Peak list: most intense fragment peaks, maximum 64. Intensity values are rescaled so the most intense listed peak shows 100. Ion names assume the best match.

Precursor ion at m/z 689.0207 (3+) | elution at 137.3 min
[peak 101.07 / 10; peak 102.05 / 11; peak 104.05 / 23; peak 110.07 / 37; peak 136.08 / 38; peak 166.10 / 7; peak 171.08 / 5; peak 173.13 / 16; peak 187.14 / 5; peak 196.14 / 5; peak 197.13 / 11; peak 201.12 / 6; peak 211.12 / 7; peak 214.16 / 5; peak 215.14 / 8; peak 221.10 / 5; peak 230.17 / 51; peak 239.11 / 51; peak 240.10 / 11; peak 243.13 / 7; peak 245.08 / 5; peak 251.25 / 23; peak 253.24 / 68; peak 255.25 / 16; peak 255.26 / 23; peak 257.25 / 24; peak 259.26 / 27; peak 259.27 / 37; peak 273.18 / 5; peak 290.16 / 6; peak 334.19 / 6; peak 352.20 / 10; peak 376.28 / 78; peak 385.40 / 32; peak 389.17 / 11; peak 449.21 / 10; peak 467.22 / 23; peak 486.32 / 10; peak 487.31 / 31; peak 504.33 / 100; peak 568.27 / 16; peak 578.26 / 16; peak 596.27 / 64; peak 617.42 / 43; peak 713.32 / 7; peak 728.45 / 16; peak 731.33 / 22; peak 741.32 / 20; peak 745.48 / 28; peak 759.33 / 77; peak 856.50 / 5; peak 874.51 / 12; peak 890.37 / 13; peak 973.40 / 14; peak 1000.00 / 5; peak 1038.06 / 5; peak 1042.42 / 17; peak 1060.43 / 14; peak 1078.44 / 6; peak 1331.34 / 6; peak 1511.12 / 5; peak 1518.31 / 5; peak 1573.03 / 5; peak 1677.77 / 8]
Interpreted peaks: 376.28 y1 +K[TMT6plex]; 504.33 y2 +Q; 617.42 y3 +L; 745.48 y4 +Q; 874.51 y5 +E; 239.11 b2 +HT; 352.20 b3 +I; 467.22 b4 +D; 596.27 b5 +E; 759.33 b6 +Y; 890.37 b7 +M; 1078.44 b9 +TS; 486.32 y2-H2O; 487.31 y2-NH3; 728.45 y4-NH3; 856.50 y5-H2O; 221.10 b2-H2O; 334.19 b3-H2O; 449.21 b4-H2O; 578.26 b5-H2O; 741.32 b6-H2O; 973.40 b8-H2O; 1060.43 b9-H2O; 211.12 a2; 568.27 a5; 731.33 a6; 173.13 int SL-CO; 187.14 int TI-CO; 197.13 int TI-H2O; 201.12 int SL; 215.14 int TI; 243.13 int LE; 245.08 int DE; 101.07 immonium Q; 102.05 immonium E; 104.05 immonium M; 110.07 immonium H; 136.08 immonium Y; 230.17 tag ion
Best match: HTIDEYMTSLEQLQK[TMT6plex] (99%)
Theoretical neutral mass: 2064.0400 Da; Precursor error: +0.1 ppm; Matched intensity: 72%; Backbone bonds with an ion: 12 of 14; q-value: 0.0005; Measured neutral mass: 2064.040 Da

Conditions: The sample derives from Mytilus galloprovincialis. enzyme=trypsin. The peptides were measured on LTQ Orbitrap Elite.